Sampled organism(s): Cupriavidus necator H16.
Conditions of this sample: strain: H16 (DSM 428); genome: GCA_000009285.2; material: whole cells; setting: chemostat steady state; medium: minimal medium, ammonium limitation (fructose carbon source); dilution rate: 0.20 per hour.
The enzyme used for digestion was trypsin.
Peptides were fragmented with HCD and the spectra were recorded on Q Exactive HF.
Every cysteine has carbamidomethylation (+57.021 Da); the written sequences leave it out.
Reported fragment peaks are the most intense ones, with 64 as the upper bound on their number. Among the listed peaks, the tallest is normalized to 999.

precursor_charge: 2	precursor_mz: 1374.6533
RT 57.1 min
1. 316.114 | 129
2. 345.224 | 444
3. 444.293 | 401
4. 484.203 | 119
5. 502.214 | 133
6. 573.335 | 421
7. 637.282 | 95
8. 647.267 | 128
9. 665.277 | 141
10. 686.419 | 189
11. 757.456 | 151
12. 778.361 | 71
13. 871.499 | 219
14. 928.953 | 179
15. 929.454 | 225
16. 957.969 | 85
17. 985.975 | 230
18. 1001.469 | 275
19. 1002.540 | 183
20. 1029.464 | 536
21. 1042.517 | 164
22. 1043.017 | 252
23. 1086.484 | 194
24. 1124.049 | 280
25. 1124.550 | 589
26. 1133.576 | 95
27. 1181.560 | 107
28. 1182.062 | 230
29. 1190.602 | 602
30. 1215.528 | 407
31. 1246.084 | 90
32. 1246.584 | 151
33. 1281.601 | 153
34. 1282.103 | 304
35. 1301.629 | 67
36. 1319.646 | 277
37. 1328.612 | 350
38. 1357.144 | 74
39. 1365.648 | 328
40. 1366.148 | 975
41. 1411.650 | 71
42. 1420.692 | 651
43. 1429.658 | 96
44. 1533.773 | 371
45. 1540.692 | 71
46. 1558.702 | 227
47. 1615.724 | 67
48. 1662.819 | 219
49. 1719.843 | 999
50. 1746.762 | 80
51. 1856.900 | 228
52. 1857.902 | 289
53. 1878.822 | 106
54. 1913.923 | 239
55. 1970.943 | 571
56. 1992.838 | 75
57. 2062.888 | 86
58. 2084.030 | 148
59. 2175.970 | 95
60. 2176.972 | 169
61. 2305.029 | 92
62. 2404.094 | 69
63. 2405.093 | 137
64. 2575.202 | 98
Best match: SVAEDYLGGHGEITEGMMNAIEVGIR [0.99]
Modifications: none
Precursor mass error: +0.9 ppm
Cleavages seen: 22 of 25
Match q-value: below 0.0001
Protein match: NAD-reducing hydrogenase HoxS subunit beta (hoxH, P22320)
Precursor neutral mass: 2747.292 Da
Order taken from the database: S1-V2, G24-R26
Fragment assignments:
int AED 316.114
y3 345.224
y4 444.293
b5-H2O 484.203
b5 502.214
y5 573.335
a6 637.282
b6-H2O 647.267
b6 665.277
y6 686.419
y7 757.456
b7 778.361
y8 871.499
y17++ 928.953
y17++ iso1 929.454
y19++ 985.975
a10 1001.469
y9 1002.540
b10 1029.464
y20++ 1042.517
y20++ iso1 1043.017
b11 1086.484
y21++ 1124.049
y21++ iso1 1124.550
y10 1133.576
y22++ 1181.560
y22++ iso1 1182.062
y11 1190.602
b12 1215.528
y23++ 1246.084
y23++ iso1 1246.584
y24++ 1281.601
y24++ iso1 1282.103
y12-H2O 1301.629
y12 1319.646
b13 1328.612
p-H2O++ 1365.648
p-NH3++ 1366.148
b14-H2O 1411.650
y13 1420.692
b14 1429.658
y14 1533.773
b15-H2O 1540.692
b15 1558.702
b16 1615.724
y15 1662.819
y16 1719.843
b17 1746.762
y17 1856.900
y17 iso1 1857.902
y18 1913.923
y19 1970.943
b20 2062.888
y20 2084.030
b21 2175.970
b21 iso1 2176.972
b22 2305.029
b23 2404.094
b23 iso1 2405.093